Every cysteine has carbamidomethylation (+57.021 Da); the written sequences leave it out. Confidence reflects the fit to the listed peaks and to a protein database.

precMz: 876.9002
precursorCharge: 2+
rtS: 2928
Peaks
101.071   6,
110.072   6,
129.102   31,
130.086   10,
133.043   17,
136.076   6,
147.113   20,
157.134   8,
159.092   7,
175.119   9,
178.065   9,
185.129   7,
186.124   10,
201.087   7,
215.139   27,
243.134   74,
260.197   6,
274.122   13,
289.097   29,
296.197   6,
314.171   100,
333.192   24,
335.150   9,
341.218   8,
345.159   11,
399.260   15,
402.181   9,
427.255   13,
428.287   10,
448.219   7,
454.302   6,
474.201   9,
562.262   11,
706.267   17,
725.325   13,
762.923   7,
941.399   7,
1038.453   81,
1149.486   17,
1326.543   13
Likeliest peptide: LEALCQPSEYNDWK 0.99
Modifications: only the fixed ones
Theoretical neutral mass: 1751.7825 Da
Precursor mass error: +1.9 ppm
Bonds covered: 10 of 13
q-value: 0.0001
Source protein: Nitric oxide synthase, inducible (Nos2, P29477)
Protein positions: 853-866
Organism: Mus musculus
Identified fragments:
b3	314.171
y8	1038.453
b2	243.134
y1-H2O	129.102
internal CQ	289.097
a2	215.139
y2	333.192
y1	147.113
internal PSEYND	706.267
C(cam) immonium	133.043
y9-NH3	1149.486
a4	399.260
y5	725.325
y10	1326.543
internal LC	274.122
b4	427.255
internal ALC	345.159
y4	562.262
y1-NH3	130.086
internal LCQ	402.181
internal EALC	474.201
internal AL-CO	157.134
internal AL	185.129
y3	448.219
W immonium	159.092
internal EA	201.087
y7	941.399
Q immonium	101.071
Y immonium	136.076

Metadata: The sample was prepared from Mus musculus. Conditions of this sample: strain: T. gondii ME49 expressing GFP and luciferase; material: bone marrow-derived dendritic cells; treatment: Toxoplasma gondii infection; time: 2 h post-infection. The peptides result from digestion with trypsin. Instrument used: Q Exactive HF. Fragmentation used: HCD.